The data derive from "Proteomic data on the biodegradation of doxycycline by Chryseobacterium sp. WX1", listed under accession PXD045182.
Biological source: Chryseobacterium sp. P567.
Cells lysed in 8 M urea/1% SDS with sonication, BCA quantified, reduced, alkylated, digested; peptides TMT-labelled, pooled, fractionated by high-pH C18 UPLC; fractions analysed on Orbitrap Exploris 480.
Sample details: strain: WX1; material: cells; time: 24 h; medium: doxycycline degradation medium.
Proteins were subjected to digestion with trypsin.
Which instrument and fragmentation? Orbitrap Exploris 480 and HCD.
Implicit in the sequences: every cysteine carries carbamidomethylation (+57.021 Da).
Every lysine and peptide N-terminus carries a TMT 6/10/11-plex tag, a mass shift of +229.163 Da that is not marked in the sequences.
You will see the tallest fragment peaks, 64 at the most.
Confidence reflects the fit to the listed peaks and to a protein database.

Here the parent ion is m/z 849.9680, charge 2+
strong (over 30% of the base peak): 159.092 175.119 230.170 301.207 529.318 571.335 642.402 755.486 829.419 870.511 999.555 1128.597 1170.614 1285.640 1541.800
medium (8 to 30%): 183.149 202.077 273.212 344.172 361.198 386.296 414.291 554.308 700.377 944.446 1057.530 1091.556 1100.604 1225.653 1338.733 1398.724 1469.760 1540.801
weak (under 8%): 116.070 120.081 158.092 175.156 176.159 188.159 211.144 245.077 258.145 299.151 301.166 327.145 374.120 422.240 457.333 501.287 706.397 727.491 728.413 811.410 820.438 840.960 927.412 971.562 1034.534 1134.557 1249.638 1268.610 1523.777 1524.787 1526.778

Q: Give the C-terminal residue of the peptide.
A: Arginine, R.

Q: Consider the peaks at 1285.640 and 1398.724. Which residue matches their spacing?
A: The two peaks differ by 113.084; this matches leucine or isoleucine (L/I), residue mass 113.084.

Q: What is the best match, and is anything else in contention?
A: AIDLIDEEPIWR
Posterior probability: 99%

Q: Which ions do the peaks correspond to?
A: {"158.092": "y1-NH3", "159.092": "W immonium", "175.119": "y1", "183.149": "int PI-CO", "211.144": "int PI", "230.170": "whole tag", "245.077": "int DE", "273.212": "a1", "301.207": "b1", "344.172": "y2-NH3", "361.198": "y2", "374.120": "int DEE", "386.296": "a2", "414.291": "b2", "529.318": "b3", "554.308": "y4-NH3", "571.335": "y4", "642.402": "b4", "700.377": "y5", "727.491": "a5", "755.486": "b5", "811.410": "y6-H2O", "829.419": "y6", "840.960": "p-H2O 2+", "870.511": "b6", "927.412": "y7-NH3", "944.446": "y7", "971.562": "a7", "999.555": "b7", "1057.530": "y8", "1100.604": "a8", "1128.597": "b8", "1170.614": "y9", "1225.653": "b9", "1268.610": "y10-NH3", "1285.640": "y10", "1338.733": "b10", "1398.724": "y11"}